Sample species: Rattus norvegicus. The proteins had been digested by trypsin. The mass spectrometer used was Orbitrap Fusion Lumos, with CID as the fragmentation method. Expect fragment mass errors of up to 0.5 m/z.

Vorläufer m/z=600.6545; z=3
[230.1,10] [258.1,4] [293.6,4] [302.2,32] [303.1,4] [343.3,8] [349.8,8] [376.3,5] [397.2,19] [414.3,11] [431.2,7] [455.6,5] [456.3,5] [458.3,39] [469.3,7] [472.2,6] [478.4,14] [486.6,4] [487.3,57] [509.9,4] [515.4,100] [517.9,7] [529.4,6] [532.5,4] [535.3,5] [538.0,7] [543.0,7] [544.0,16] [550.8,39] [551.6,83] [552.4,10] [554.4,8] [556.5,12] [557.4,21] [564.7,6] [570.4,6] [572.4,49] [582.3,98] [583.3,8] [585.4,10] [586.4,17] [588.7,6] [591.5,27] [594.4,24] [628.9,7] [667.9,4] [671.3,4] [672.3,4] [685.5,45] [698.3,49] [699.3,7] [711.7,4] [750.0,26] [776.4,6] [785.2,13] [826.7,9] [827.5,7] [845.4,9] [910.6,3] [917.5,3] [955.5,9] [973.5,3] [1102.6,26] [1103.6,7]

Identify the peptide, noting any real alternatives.
[TMT6plex]-NQLLEQFPGIEPW (prob. 99%)

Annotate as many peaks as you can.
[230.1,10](none) [258.1,4](none) [293.6,4](none) [302.2,32](y2) [303.1,4](none) [343.3,8](none) [349.8,8](none) [376.3,5](none) [397.2,19](none) [414.3,11](none) [431.2,7](y3) [455.6,5](none) [456.3,5](none) [458.3,39](none) [469.3,7](none) [472.2,6](b2) [478.4,14](b6 2+) [486.6,4](none) [487.3,57](none) [509.9,4](none) [515.4,100](none) [517.9,7](none) [529.4,6](none) [532.5,4](none) [535.3,5](none) [538.0,7](none) [543.0,7](none) [544.0,16](none) [550.8,39](none) [551.6,83](b7 2+) [552.4,10](none) [554.4,8](none) [556.5,12](none) [557.4,21](a3) [564.7,6](none) [570.4,6](none) [572.4,49](none) [582.3,98](none) [583.3,8](none) [585.4,10](b3) [586.4,17](none) [588.7,6](none) [591.5,27](b8-H2O 2+) [594.4,24](none) [628.9,7](b9 2+) [667.9,4](none) [671.3,4](none) [672.3,4](none) [685.5,45](b10 2+) [698.3,49](y6) [699.3,7](y6 iso1) [711.7,4](none) [750.0,26](b11 2+) [776.4,6](none) [785.2,13](none) [826.7,9](none) [827.5,7](none) [845.4,9](y7) [910.6,3](none) [917.5,3](none) [955.5,9](b6) [973.5,3](y8) [1102.6,26](b7 or y9) [1103.6,7](none)

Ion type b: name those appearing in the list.
b2, b3, b6, b7, b9, b10 and b11.

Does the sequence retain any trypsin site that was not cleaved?
It has none.

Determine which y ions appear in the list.
y2, y3, y6, y7 and y8.